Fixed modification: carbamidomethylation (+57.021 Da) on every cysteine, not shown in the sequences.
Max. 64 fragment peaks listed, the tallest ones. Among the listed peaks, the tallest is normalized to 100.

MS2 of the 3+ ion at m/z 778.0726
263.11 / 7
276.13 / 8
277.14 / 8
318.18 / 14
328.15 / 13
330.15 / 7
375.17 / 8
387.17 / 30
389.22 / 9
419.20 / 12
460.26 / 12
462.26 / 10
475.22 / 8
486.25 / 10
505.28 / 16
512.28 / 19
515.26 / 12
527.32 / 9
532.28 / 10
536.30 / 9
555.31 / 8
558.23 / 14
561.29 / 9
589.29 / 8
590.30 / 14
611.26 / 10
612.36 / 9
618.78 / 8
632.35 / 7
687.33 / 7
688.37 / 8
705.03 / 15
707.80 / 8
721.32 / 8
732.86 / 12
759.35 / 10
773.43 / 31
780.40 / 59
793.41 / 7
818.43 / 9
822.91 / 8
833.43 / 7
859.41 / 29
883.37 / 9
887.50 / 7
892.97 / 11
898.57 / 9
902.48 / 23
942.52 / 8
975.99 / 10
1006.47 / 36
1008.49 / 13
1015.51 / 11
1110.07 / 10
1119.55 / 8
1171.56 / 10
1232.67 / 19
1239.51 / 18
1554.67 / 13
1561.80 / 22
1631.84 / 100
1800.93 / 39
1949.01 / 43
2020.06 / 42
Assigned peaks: 276.13 (internal-AFG), 318.18 (internal-FGI), 375.17 (internal-CTL), 389.22 (internal-AFGI), 419.20 (internal-AEAF), 532.28 (b(5)), 589.29 (b(6)), 773.43 (b(8)), 780.40 (y(13)²⁺), 859.41 (y(7)), 1006.47 (y(8)), 1110.07 (y(20)²⁺), 1119.55 (y(9)), 1232.67 (y(10)), 1800.93 (y(16))
Top hit: IAEAFGIAPTEILFCTLNSHK, probable, 90%
Mods: only the fixed ones | Elemental formula: C106H166N26O31S | Matched intensity: 30% | Cleavages seen: 8 of 20 | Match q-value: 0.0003 | Source protein: PDZ domain-containing protein GIPC3 (GIPC3, Q8TF64) | Location: 65-85 | Order not shown by the fragments: A2-F5, I7-A8, P9-E11, C15-K21

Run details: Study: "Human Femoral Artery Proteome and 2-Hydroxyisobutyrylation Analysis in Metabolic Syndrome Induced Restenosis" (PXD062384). The origin of the sample is Homo sapiens. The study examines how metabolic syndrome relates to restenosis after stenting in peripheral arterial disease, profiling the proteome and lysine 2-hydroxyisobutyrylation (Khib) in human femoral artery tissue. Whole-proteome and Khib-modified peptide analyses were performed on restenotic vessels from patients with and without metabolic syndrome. The digestion used trypsin. The mass spectrometer used for acquisition was timsTOF Pro. Fragments with a clear isotope pattern were recalculated as singly charged ions.